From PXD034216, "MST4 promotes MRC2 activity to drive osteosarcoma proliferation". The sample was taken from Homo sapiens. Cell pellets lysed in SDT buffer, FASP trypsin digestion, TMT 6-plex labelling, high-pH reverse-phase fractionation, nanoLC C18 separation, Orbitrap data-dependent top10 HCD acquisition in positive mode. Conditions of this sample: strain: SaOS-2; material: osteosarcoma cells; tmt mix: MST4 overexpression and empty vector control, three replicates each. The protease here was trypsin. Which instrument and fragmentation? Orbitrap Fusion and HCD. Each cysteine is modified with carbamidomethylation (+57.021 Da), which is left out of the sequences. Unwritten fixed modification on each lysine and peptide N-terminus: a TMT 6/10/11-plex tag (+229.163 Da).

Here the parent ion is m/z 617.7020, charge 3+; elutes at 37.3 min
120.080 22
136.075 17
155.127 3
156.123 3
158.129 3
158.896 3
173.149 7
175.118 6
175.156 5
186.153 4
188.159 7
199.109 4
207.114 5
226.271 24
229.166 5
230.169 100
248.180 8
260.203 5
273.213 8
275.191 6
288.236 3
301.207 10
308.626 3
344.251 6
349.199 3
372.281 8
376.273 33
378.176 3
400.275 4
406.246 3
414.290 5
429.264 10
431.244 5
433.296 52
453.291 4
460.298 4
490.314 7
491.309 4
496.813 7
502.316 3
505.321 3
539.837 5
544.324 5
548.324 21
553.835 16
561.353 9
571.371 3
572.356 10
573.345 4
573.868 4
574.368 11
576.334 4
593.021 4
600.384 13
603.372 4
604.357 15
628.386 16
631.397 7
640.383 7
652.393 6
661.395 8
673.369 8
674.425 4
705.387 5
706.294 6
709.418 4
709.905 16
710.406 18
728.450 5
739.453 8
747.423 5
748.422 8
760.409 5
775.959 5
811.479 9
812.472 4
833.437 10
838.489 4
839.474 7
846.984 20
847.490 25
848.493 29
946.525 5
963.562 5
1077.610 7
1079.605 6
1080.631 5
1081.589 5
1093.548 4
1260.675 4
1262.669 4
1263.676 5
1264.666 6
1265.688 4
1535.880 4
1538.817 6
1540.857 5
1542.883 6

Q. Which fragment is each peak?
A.
ion	m/z
y_1+	376.273
y_2+	433.296
y_3+	548.324
y_4++	453.291
y_6++	573.868
y_9++	775.959
b_1+	301.207
b_2+	429.264
b_3+	576.334
b_4+	705.387
b_5+	833.437
b_6+	946.525
b_7++	652.393
b_8++	709.905
a_1+	273.213
EQLK internal	728.450
imm(F)	120.080
whole tag	230.169
b_8++ M+1	710.406

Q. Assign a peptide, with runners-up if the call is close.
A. AQFEQLKDGK (0.99)

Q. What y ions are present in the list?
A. y1, y2, y3, y4, y6 and y9.

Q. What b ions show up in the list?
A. b1, b2, b3, b4, b5, b6, b7 and b8.

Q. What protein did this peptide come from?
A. Plectin (PLEC, Q15149), residues 3463 to 3472.

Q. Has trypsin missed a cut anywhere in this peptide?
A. Yes: after K7 (1 in all).